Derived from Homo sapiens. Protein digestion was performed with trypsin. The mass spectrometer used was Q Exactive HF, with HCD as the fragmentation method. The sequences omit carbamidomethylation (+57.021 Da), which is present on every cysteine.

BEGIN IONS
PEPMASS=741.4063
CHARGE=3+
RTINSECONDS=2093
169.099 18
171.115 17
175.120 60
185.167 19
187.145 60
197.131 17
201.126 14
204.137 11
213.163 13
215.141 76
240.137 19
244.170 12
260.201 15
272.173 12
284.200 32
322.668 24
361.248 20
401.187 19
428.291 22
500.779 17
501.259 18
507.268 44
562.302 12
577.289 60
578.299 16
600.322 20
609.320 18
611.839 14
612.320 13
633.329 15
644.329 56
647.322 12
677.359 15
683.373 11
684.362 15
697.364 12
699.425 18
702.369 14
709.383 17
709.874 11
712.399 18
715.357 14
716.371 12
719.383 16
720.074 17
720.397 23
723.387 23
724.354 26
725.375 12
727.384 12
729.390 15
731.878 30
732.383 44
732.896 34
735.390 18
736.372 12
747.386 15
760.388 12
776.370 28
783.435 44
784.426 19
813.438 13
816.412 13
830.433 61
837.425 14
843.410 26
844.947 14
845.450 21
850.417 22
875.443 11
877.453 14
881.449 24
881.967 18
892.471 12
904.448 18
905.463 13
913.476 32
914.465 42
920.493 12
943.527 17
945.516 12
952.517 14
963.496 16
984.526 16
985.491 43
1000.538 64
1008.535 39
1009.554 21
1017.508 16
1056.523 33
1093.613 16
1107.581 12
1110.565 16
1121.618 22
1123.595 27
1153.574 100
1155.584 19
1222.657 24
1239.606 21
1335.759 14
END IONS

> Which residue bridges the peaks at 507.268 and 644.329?
The gap comes to 137.061. The residue that fits is histidine (H), residue mass 137.059.

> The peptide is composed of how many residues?
Residue count: 22.

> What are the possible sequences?
VALIHGITM(+15.99)GGGVGLSVHGQFR
P(correct): 0.99
Not ruled out: n/a

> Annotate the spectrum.
175.120: y(1)
507.268: y(4)
644.329: y(5)
322.668: y(5) 2+
830.433: y(7)
943.527: y(8)
1000.538: y(9)
500.779: y(9) 2+
816.412: y(16) 2+
844.947: y(17) 2+
913.476: y(18) 2+
171.115: b(2)
284.200: b(3)
952.517: b(9)
1009.554: b(10)
1123.595: b(12)
562.302: b(12) 2+
1222.657: b(13)
611.839: b(13) 2+
784.426: y(16)-CH4SO 2+
904.448: y(18)-H2O 2+
720.074: prec-CH4SO 3+
735.390: prec-H2O 3+
845.450: y(17) 2+ M+1

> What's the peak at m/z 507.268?
Peak at m/z 507.268, assigned y(4): the last 4 residues (GQFR), charge 1+.

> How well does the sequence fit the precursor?
Computed m/z 741.4003, giving +8.1 ppm error.

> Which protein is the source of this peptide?
3-hydroxyisobutyryl-CoA hydrolase, mitochondrial (HIBCH, Q6NVY1), residues 136 to 157.